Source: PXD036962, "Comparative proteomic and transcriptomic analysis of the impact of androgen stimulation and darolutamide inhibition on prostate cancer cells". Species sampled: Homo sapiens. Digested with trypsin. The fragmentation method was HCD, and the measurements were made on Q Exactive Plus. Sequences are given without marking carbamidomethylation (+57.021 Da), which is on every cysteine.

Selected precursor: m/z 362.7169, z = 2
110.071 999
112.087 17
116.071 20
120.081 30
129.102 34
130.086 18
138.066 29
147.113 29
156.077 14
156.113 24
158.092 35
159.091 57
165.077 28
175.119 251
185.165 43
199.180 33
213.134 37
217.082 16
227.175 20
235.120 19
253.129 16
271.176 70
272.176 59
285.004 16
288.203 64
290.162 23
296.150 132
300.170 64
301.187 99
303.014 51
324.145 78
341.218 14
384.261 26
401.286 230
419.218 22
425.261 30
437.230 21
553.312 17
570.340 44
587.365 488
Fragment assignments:
110.071,Imm-H
175.119,y1
271.176,y2-17
288.203,y2
158.092,y1-17
425.261,y3
419.218,b5-18
112.087,Imm-R-17
ID: GKGGHLR
Confidence: highly likely
Alternative assignments: nothing close
Chemical formula: C30H53N13O8; Theoretical neutral mass: 723.4140 Da; Precursor mass error: +7.2 ppm; Bond coverage: 3 of 6; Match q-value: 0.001; Protein: Protein bassoon (BSN, Q9UPA5); Position in protein: 3300-3306; Protein's organism: Homo sapiens; Residues the ladder does not order: G1-G4